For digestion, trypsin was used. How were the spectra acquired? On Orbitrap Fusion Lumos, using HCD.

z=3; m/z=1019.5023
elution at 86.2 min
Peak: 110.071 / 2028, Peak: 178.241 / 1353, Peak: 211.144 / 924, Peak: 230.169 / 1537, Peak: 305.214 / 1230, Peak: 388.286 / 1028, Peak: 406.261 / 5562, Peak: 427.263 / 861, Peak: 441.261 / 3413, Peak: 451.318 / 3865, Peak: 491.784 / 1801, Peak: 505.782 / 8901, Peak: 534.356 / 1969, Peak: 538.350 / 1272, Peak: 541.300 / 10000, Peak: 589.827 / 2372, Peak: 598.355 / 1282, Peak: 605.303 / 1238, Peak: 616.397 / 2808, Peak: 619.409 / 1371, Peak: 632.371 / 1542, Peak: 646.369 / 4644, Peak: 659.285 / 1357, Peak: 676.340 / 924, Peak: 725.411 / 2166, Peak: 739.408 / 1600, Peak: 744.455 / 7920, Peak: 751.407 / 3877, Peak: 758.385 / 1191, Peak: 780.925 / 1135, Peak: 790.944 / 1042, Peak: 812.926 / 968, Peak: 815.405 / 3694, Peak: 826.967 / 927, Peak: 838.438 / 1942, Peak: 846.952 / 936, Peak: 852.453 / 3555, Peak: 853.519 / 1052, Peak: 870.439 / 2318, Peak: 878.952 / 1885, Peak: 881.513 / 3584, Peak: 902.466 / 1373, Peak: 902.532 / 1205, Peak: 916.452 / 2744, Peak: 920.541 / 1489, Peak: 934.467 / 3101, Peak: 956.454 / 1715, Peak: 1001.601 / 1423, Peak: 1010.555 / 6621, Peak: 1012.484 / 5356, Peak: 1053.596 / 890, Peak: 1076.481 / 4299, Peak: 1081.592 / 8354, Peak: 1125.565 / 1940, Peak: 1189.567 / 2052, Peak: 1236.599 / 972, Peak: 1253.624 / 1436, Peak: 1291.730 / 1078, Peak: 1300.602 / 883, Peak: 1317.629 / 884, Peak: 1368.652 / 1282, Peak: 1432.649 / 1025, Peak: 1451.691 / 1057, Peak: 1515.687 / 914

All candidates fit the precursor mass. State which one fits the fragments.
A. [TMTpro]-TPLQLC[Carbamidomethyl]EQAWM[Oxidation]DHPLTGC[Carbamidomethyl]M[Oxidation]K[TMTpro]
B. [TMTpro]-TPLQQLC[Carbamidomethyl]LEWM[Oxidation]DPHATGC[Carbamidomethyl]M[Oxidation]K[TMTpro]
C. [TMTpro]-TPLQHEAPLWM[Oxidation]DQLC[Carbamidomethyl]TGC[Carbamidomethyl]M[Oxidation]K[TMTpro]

C
Series b and y, matched ions: 8 for A, 9 for B and 25 for C.

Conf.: 99%
Interpreted peaks: 451.318: y1 | 598.355: y2 | 758.385: y3 | 815.405: y4 | 916.452: y5 | 1076.481: y6 | 1189.567: y7 | 1317.629: y8 | 1432.649: y9 | 406.261: b1 | 616.397: b3 | 744.455: b4 | 881.513: b5 | 441.261: b5(2+) | 1010.555: b6 | 505.782: b6(2+) | 1081.592: b7 | 541.300: b7(2+) | 589.827: b8(2+) | 1291.730: b9 | 646.369: b9(2+) | 739.408: b10(2+) | 812.926: b11(2+) | 870.439: b12(2+) | 934.467: b13(2+) | 534.356: y2-CH4SO | 751.407: y4-CH4SO | 852.453: y5-CH4SO | 1012.484: y6-CH4SO | 1125.565: y7-CH4SO | 1253.624: y8-CH4SO | 1300.602: y8-NH3 | 1368.652: y9-CH4SO | 1515.687: y10-CH4SO | 853.519: a5 | 1053.596: a7 | 211.144: PL internal | 605.303: PLQHE internal | 659.285: PLWM[Oxidation]D internal | 676.340: PLQHEA internal | 110.071: imm H | 305.214: whole tag